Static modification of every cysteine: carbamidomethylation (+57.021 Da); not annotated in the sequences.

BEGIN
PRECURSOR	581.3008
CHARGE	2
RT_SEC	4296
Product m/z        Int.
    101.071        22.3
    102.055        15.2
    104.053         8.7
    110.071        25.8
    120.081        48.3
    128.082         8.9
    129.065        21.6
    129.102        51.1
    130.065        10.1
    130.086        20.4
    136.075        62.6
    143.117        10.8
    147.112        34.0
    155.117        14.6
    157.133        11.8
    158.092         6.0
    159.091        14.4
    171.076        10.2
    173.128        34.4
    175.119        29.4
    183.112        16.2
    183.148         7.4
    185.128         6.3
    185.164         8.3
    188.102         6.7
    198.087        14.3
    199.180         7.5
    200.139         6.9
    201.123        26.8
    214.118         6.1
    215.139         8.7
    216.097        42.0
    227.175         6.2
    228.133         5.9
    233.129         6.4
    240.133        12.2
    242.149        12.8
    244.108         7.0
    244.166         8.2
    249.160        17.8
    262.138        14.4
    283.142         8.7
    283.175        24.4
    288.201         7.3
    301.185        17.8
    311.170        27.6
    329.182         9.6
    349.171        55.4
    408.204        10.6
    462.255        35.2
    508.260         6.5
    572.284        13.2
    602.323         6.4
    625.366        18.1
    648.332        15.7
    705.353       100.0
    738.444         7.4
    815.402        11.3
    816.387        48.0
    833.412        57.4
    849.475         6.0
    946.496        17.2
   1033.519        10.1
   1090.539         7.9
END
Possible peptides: {"AGSLQGWLSDK": "confident"}
Chemical formula: C51H80N14O17
Calculated mass: 1160.5826 Da
Precursor error: +3.8 ppm
Share of listed intensity explained: 62%
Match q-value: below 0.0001
Neutral mass: 1160.587 Da
Stretches of unproven order: none
Annotation: [(705.353, "y6"), (833.412, "y7"), (349.171, "y3"), (129.102, "y1-18"), (816.387, "y7-17"), (216.097, "b3"), (462.255, "y4"), (173.128, "internal-SL-28"), (147.112, "y1"), (311.170, "b4-18"), (201.123, "internal-SL"), (101.071, "a2"), (129.065, "b2"), (130.086, "y1-17"), (301.185, "a4"), (946.496, "y8"), (183.112, "internal-SL-18"), (648.332, "y5"), (159.091, "imm. W"), (262.138, "y2"), (198.087, "b3-18"), (242.149, "internal-LQ"), (815.402, "y7-18"), (408.204, "y7-18^2"), (1033.519, "y9"), (329.182, "b4"), (1090.539, "y10"), (244.108, "internal-GW"), (188.102, "a3"), (508.260, "y9-18^2")]

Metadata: Organism: Marchantia polymorpha. Digestion enzyme: trypsin. Precursors were fragmented using HCD; instrument: Q Exactive Plus.